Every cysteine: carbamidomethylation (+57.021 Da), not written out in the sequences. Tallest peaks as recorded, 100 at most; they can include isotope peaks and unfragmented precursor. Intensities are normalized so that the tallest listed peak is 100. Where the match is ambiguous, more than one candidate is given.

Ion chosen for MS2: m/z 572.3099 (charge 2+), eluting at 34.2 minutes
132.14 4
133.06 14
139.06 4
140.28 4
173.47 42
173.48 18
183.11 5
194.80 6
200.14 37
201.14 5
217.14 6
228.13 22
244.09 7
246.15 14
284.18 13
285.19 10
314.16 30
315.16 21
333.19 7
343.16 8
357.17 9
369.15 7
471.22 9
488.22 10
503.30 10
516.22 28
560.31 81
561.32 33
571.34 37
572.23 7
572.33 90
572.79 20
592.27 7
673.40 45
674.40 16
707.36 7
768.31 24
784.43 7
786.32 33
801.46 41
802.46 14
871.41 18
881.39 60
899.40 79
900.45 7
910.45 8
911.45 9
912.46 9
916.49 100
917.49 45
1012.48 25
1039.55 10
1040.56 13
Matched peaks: 333.19 y3, 503.30 y5, 560.31 y6, 673.40 y7, 801.46 y8, 916.49 y9, 228.13 b2, 343.16 b3, 471.22 b4, 784.43 y8-NH3, 200.14 a2, 244.09 int DQ, 357.17 int LDQ, 201.14 a2 isotope, 561.32 y6 isotope, 674.40 y7 isotope, 802.46 y8 isotope, 917.49 y9 isotope
Sequences that fit:
#1 NLDQLGGIASR | 0.99
PTMs: none | Elemental formula: C47H82N16O17 | Precursor mass error: +0.8 ppm | Explained intensity: 42% | Bonds covered: 6 of 10 | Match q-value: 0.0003 | Organism: Schizosaccharomyces japonicus | Precursor neutral mass: 1142.605 Da

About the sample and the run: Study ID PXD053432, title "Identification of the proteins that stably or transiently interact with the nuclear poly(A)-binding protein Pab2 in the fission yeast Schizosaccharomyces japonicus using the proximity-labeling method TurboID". Sample origin: Schizosaccharomyces japonicus. The protein sample was treated with trypsin for digestion. For these measurements the instrument was Orbitrap Fusion and fragmentation was done by HCD.